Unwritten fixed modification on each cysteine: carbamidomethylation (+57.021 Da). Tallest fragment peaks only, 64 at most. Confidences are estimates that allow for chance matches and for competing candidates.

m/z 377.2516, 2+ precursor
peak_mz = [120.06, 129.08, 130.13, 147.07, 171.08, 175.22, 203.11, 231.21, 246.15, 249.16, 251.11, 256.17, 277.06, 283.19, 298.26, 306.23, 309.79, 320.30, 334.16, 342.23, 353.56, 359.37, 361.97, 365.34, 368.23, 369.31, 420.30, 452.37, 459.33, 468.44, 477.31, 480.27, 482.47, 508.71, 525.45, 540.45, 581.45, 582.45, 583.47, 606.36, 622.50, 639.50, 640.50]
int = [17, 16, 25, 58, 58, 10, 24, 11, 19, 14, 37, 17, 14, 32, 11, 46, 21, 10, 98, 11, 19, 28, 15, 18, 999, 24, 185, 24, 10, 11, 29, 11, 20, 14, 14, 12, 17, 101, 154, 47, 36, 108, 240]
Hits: {"IGTLITK(+8)": "almost certain, 99%"}
Modifications: a heavy SILAC label on K7; Precursor mass error: -0.1 ppm; Cleavages seen: 3 of 6; From protein: Uridylate kinase (pyrH, A6QGF8); Residues: 234-240
Fragment ions:
369.31 y3
583.47 y5
640.50 y6
171.08 b2
622.50 y6-18
582.45 b6-17
368.23 precursor-18^2+

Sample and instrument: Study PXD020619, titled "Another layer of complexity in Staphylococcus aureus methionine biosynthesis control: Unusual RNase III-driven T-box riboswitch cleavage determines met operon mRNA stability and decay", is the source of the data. Biological source: Staphylococcus aureus subsp. aureus str. Newman. For digestion, trypsin was used. Method used for fragmentation: CID. Expect fragment mass errors of up to 0.5 m/z.